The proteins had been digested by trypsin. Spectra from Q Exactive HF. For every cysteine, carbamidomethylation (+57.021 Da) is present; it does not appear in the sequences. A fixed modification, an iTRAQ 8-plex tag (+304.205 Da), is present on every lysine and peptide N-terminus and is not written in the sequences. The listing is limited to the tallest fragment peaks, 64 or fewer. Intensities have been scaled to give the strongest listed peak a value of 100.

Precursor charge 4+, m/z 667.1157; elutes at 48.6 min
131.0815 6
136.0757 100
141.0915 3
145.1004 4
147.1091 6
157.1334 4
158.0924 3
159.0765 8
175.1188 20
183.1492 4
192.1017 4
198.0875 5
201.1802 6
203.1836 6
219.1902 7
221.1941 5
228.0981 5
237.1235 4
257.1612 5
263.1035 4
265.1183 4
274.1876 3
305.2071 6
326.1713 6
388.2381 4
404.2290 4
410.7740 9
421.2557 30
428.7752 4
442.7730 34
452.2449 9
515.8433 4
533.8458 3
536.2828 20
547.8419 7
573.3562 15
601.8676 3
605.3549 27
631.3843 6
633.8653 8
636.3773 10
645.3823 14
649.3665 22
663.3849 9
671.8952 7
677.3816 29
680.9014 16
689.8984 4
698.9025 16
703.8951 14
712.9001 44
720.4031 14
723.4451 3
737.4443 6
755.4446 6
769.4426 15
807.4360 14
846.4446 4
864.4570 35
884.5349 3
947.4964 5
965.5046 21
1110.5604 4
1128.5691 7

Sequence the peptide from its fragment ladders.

Charge 4+ and m/z 667.1157 put the neutral mass of the precursor at 2664.434 Da.

y ladder, read from the C-terminal end, beginning with water plus a proton (19.018):
y1 175.1188: +156.1010 = R
y2 274.1876: +99.0688 = V
y3 421.2557: +147.0681 = F
y4 536.2828: +115.0271 = D
y5 649.3665: +113.0837 = L/I
y6 720.4031: +71.0366 = A
y7 807.4360: +87.0329 = S
y8 864.4570: +57.0210 = G
y9 965.5046: +101.0476 = T
y10 1128.5691: +163.0645 = Y
Step from the last y ion to MH+: 1536.87 = a gap, not read here

b ions: N-terminus first, starting mass one proton (1.007):
b1 452.2449: +451.2376 = M(+15.99) with the terminal +304.21
b2 884.5349: +432.2900 = K(+304.21)

Across the two ladders, b 884.5349 to the complement of y 1128.5691: 653.34 = a gap, not read here

These steps get as far as M(ox)K(653.34 Da)YTGSALDFVR, leaving the gaps open. Leu and Ile weigh the same, so both are written L.

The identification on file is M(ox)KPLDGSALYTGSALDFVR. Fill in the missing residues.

653.34 = PLDGSAL (calculated 653.338)
The whole peptide comes to 2664.441 Da, against 2664.434 measured.

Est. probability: 99%
Fragment assignments: 175.1188 is y1 +R, 274.1876 is y2 +V, 421.2557 is y3 +F, 536.2828 is y4 +D, 649.3665 is y5 +L, 720.4031 is y6 +A, 807.4360 is y7 +S, 404.2290 is y7²⁺, 864.4570 is y8 +G, 965.5046 is y9 +T, 1128.5691 is y10 +Y, 452.2449 is b1 +M(ox), 884.5349 is b2 +K, 442.7730 is b2²⁺, 547.8419 is b4²⁺ +PL, 605.3549 is b5²⁺ +D, 633.8653 is b6²⁺ +G, 677.3816 is b7²⁺ +S, 712.9001 is b8²⁺ +A, 769.4426 is b9²⁺ +L, 158.0924 is y1-NH3, 257.1612 is y2-NH3, 846.4446 is y8-H2O, 947.4964 is y9-H2O, 1110.5604 is y10-H2O, 703.8951 is b8-H2O²⁺, 131.0815 is internal SA-CO, 159.0765 is internal SA, 237.1235 is internal YT-CO, 263.1035 is internal DF, 265.1183 is internal YT, 326.1713 is internal PLD, 136.0757 is Imm-Y